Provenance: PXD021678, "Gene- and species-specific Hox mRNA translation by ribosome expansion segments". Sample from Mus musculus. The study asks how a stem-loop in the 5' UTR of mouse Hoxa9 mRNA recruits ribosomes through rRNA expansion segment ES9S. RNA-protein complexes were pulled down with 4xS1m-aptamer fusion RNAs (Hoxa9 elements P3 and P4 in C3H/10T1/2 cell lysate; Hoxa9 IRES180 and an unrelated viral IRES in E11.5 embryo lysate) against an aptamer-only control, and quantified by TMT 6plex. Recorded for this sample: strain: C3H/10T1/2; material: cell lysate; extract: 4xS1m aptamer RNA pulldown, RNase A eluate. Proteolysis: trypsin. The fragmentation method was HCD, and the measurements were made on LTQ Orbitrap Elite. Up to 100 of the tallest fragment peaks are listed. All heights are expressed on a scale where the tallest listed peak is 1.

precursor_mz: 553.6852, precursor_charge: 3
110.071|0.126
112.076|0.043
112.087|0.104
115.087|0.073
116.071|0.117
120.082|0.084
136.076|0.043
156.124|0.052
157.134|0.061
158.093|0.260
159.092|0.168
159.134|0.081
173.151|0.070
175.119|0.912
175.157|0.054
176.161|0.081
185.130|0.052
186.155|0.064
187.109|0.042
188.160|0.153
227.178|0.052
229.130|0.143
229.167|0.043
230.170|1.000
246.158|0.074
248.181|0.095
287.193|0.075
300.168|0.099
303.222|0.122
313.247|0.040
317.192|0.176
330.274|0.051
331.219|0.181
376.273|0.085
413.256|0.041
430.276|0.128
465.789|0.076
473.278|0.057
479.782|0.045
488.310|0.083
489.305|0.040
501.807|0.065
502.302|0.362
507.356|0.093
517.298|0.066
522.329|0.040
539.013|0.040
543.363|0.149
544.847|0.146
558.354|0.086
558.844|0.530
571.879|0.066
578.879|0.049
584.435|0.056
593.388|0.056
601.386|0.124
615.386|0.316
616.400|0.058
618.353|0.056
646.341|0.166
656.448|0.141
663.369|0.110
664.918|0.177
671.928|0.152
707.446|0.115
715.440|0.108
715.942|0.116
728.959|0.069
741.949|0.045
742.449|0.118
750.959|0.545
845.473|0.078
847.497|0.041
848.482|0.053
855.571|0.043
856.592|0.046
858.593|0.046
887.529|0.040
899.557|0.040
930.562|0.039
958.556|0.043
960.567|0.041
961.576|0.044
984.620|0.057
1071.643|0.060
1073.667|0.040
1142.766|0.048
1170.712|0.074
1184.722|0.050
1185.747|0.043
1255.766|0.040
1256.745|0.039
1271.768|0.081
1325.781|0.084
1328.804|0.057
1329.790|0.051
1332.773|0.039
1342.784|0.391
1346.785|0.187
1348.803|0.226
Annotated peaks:
  175.12 y1 +R
  246.16 y2 +A
  317.19 y3 +A
  430.28 y4 +L
  543.36 y5 +L
  656.45 y6 +L
  507.36 y7²⁺ +K(+229.16)
  571.88 y8²⁺ +E
  664.92 y9²⁺ +W
  331.22 b1 +(+229.16)-T
  517.30 b2 +W
  646.34 b3 +E
  502.30 b4²⁺ +K(+229.16)
  558.84 b5²⁺ +L
  615.39 b6²⁺ +L
  671.93 b7²⁺ +L
  707.45 b8²⁺ +A
  158.09 y1-NH3
  229.13 y2-NH3
  300.17 y3-NH3
  413.26 y4-NH3
  303.22 a1
  489.31 a2
  618.35 a3
  157.13 int. LA-CO
  185.13 int. LA
  227.18 int. LL
  584.44 int. K(+229.16)LL
  112.09 imm. R-NH3
  159.09 imm. W
  230.17 intact tag
Proposed peptide: (+229.16)-TWEK(+229.16)LLLAAR
Estimated confidence: secure, 99%
Could also be: none in contention
Modified residues: a TMT 6/10/11-plex tag on the N-terminus and a TMT 6/10/11-plex tag on K4 | Chemical formula: C72[13C]8H133N17[15N]2O18 | Intensity explained: 52% | Protein: Small ribosomal subunit protein uS2 (Rpsa, P14206) | Residues: 54-63 | Residues whose order the peaks leave open: none